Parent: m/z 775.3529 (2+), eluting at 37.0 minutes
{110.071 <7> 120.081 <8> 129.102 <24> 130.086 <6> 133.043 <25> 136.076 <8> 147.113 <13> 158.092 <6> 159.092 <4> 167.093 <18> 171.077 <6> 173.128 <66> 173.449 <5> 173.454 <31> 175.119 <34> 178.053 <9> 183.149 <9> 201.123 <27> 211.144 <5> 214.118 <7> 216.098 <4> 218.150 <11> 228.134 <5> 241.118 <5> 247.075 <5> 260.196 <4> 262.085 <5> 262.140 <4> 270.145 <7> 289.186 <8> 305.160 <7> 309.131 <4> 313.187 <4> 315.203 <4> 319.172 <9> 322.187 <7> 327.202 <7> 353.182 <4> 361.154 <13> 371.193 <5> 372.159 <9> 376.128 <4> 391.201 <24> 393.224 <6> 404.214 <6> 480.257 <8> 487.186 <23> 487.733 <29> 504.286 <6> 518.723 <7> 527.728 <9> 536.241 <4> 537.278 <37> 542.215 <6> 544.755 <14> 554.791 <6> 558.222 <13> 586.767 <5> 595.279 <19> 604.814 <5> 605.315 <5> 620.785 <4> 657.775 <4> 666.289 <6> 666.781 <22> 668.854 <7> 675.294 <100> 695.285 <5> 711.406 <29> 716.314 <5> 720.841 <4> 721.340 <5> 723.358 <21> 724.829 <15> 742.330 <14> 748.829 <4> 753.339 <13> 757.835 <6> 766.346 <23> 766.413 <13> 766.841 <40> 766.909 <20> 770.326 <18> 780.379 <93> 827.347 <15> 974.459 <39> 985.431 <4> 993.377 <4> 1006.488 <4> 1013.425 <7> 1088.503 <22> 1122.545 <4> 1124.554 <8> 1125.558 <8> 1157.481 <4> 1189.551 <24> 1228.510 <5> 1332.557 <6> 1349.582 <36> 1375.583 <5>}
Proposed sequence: TVC(+57.02)TNH(+57.02)GWGSAFR - 90%
Modified residues: carbamidomethylation on C3 and carbamidomethylation on H6
Calculated mass: 1548.6892 Da
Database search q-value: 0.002
Neutral mass: 1548.691 Da
Stretches of unproven order: none
Fragment assignments: 175.119 y1+, 322.187 y2+, 393.224 y3+, 480.257 y4+, 537.278 y5+, 723.358 y6+, 780.379 y7+, 974.459 y8+, 487.733 y8++, 1088.503 y9+, 544.755 y9++, 1189.551 y10+, 595.279 y10++, 1349.582 y11+, 675.294 y11++, 724.829 y12++, 201.123 b2+, 361.154 b3+, 770.326 b6+, 827.347 b7+, 1013.425 b8+, 1157.481 b10+, 1228.510 b11+, 1375.583 b12+, 158.092 y1-NH3+, 305.160 y2-NH3+, 536.241 y9-NH3++, 586.767 y10-NH3++, 1332.557 y11-NH3+, 666.289 y11-H2O++, 666.781 y11-NH3++, 716.314 y12-NH3++, 173.128 a2+, 742.330 a6+, 985.431 a8+, 766.346 p-H2O++, 766.841 p-NH3++, 216.098 internal-TN, 262.085 internal-C(+57.02)T, 309.131 internal-NH(+57.02), 376.128 internal-C(+57.02)TN, 110.071 imm. H, 120.081 imm. F, 133.043 imm. C(cam), 159.092 imm. W

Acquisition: The study's record names Sulfurospirillum multivorans and Sulfurospirillum cavolei NBRC 109482. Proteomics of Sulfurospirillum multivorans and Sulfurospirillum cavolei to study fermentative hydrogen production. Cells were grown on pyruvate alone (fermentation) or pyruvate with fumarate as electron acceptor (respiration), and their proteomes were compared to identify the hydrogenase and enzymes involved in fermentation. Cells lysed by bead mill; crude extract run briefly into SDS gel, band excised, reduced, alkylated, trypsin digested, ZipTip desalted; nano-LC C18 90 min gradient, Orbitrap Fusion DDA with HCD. The sample: material: cells; extract: crude extract, short SDS gel cleanup. The enzyme used for digestion was trypsin. Instrument: Orbitrap Fusion (fragmentation by HCD).